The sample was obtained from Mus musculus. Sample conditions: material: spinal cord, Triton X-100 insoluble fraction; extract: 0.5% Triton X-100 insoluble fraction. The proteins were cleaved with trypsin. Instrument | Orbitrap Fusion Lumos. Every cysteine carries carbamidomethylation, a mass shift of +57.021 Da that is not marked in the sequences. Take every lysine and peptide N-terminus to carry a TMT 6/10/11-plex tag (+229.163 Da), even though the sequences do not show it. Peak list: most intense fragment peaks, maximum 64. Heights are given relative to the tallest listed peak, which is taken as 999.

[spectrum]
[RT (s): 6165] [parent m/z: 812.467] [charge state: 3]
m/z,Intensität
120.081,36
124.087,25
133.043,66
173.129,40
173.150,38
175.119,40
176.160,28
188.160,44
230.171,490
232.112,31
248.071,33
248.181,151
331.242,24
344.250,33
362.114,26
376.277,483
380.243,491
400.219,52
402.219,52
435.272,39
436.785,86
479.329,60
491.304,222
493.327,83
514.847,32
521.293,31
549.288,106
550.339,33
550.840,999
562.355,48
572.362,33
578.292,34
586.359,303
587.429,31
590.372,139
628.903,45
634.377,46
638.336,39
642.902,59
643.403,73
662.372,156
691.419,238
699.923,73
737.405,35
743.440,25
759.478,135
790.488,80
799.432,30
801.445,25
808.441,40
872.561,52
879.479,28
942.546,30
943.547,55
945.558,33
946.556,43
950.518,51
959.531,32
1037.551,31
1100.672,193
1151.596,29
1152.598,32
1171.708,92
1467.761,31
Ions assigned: 376.277 y1; 491.304 y2; 590.372 y3; 691.419 y4; 790.488 y5; 950.518 y6; 1037.551 y7; 1151.596 y8; 587.429 b1; 759.478 b3; 380.243 b3^2; 872.561 b4; 436.785 b4^2; 493.327 b5^2; 1100.672 b6; 550.840 b6^2; 1171.708 b7; 586.359 b7^2; 642.902 b8^2; 699.923 b9^2; 743.440 b10^2; 572.362 y3-18; 248.071 int. SC; 362.114 int. NSC; 133.043 C(cam) immonium; 230.171 tag ion; 643.403 b8^2 isotope; 1152.598 y8 isotope
Top candidate: KGDLLDAINSCVTVDK
Posterior probability: 99%
Calculated monoisotopic mass: 2434.3710 Da
Explained intensity: 74%
Bond coverage: 14 of 15
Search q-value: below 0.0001
Looks chimeric with: GDFIHVM[Oxidation]DNSDPNWWK (3+), giving 402.219 b2; 549.288 b3; 562.355 y2; 662.372 b4; 799.432 b5; 959.531 y5